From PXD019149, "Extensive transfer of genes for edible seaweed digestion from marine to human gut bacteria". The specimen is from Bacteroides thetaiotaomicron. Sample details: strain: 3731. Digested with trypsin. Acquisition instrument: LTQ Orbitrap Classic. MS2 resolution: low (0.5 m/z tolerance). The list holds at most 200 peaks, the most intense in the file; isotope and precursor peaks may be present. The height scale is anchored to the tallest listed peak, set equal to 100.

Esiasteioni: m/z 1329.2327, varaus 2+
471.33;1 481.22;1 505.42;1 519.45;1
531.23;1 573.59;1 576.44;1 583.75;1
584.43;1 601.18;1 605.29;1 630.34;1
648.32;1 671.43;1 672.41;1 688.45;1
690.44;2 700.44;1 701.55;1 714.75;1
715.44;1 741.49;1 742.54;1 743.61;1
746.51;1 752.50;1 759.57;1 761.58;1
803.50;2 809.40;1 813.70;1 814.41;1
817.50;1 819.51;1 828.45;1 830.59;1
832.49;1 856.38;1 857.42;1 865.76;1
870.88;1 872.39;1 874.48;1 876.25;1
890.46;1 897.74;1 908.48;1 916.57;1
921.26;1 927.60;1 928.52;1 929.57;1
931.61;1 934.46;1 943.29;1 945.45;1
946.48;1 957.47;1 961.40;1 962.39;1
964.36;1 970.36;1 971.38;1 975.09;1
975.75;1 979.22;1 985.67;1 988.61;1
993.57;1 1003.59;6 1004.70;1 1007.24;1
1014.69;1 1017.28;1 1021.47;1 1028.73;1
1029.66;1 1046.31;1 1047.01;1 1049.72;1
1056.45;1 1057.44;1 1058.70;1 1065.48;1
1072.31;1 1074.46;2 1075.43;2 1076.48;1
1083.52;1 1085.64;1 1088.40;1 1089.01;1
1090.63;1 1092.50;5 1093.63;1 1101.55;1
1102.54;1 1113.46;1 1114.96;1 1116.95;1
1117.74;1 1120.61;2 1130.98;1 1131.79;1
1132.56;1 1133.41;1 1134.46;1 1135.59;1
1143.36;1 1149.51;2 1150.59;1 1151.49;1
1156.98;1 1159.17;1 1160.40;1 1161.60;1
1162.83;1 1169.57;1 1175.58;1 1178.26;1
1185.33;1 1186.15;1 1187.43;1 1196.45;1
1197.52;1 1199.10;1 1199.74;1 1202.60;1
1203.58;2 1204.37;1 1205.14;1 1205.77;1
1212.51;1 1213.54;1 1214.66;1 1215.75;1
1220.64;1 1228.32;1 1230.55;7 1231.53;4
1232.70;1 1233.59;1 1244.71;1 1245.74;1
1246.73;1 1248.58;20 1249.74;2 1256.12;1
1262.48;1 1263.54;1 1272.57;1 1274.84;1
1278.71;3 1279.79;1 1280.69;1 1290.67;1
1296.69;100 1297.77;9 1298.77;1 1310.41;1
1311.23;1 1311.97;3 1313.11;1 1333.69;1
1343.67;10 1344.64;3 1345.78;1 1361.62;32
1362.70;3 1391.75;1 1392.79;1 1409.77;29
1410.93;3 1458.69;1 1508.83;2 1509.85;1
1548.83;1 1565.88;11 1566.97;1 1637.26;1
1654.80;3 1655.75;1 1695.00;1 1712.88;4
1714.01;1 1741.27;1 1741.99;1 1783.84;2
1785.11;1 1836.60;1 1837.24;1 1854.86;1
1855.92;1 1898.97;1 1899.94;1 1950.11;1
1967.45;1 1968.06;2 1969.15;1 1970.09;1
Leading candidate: QVIFLSADAFGVLPPVSILNAEQTK (highly likely, 90%)
Modified residues: none; Calculated monoisotopic mass: 2656.4476 Da; Mass error: +1.2 ppm; Explained intensity: 77%; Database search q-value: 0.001; Protein match: Phosphoenolpyruvate carboxykinase (ATP) (pckA, Q8A414); Location: 351-375; Species: Bacteroides thetaiotaomicron; Precursor neutral mass: 2656.451 Da
Annotation:
mz,ion
1003.59,y9
1004.70,y9 iso1
1074.46,b10-H2O
1092.50,b10
1093.63,b10 iso1
1149.51,b11
1150.59,b11 iso1
1230.55,b12-H2O
1248.58,b12
1249.74,b12 iso1
1278.71,y12-H2O
1279.79,y12-H2O iso1
1296.69,y12
1297.77,y12 iso1
1343.67,b13-H2O
1361.62,b13
1362.70,b13 iso1
1409.77,y13
1410.93,y13 iso1
1508.83,y14
1509.85,y14 iso1
1565.88,y15
1566.97,y15 iso1
1654.80,b16
1655.75,b16 iso1
1712.88,y16
1714.01,y16 iso1
1783.84,y17
1968.06,b19
1969.15,b19 iso1